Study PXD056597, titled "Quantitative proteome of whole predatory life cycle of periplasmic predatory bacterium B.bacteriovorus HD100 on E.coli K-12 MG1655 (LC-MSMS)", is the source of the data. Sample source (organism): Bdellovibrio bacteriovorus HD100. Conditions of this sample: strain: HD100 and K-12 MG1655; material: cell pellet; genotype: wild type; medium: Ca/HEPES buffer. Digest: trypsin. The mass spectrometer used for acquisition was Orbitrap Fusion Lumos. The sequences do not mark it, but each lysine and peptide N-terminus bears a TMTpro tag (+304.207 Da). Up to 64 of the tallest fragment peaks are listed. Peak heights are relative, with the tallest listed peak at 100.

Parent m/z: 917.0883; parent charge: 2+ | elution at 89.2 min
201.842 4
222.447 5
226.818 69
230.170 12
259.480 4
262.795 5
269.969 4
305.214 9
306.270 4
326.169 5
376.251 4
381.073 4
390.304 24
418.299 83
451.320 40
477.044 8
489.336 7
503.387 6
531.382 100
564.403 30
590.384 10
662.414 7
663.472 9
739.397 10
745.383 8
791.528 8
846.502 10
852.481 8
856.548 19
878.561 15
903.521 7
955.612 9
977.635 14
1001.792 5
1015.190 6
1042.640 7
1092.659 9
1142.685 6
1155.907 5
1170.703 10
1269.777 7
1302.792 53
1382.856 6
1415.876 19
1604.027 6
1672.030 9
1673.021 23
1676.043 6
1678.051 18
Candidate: IIPLDVSQVLK, 99%
Modifications: only the fixed ones | Calculated mass: 1832.1632 Da | Error: -0.6 ppm | Matched intensity: 64% | Backbone bonds with an ion: 9 of 10 | Protein match: Uncharacterized protein (Bd2680, Q6MJT8) | Protein positions: 1114-1124 | Taxon: Bdellovibrio bacteriovorus
Matched peaks: cleaved tag (305.214), internal PLD (326.169), a1 (390.304), b1 (418.299), y1 (451.320), a2 (503.387), b2 (531.382), y2 (564.403), y3 (663.472), y4 (791.528), b5 (856.548), y5 (878.561), b6 (955.612), y6 (977.635), b7 (1042.640), y7 (1092.659), b8 (1170.703), b9 (1269.777), y9 (1302.792), b10 (1382.856), y10 (1415.876)